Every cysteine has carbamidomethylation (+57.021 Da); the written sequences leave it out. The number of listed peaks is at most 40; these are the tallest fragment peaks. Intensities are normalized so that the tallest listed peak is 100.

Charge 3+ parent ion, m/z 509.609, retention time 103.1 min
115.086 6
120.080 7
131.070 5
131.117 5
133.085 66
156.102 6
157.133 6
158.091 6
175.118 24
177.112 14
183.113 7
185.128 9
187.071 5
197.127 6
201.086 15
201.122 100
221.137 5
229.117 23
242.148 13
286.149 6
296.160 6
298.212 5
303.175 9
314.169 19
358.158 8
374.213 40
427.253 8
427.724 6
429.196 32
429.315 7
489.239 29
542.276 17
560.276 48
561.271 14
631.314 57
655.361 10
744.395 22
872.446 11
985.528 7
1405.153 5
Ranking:
1. DLEALLQLAADAQR 99%
Modified residues: none; Elemental formula: C65H111N19O23; Explained intensity: 78%; Bond coverage: 12 of 13; Protein match: Uncharacterized protein (NITMOv2_4574, A0A0K2GK18); Protein's organism: Nitrospira moscoviensis; Neutral mass: 1525.805 Da; Stretches of unproven order: D1-L2
Interpreted peaks:
175.118 y(1)
303.175 y(2)
374.213 y(3)
489.239 y(4)
560.276 y(5)
631.314 y(6)
744.395 y(7)
872.446 y(8)
985.528 y(9)
229.117 b(2)
358.158 b(3)
429.196 b(4)
542.276 b(5)
655.361 b(6)
158.091 y(1)-NH3
286.149 y(2)-NH3
427.724 y(8)-H2O++
201.122 a(2)
157.133 internal-AL-CO
185.128 internal-AL
187.071 internal-AD
201.086 internal-EA
242.148 internal-LQ
296.160 internal-LEA-H2O
298.212 internal-ALL
314.169 internal-LEA
427.253 internal-LEAL

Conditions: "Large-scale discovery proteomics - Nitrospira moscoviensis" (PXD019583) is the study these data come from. The sample was prepared from Nitrospira moscoviensis. The sample: run type: fraction series; strain: M-1; genome: NZ_CP011801.1; material: cells; medium: NOB mineral salts medium with nitrite; setting: membrane bioreactor, steady state; extract: soluble protein fraction, high pH reversed-phase fractionated; fraction: high pH fraction 6. Proteolysis: trypsin. Mass spectrometer: Q Exactive.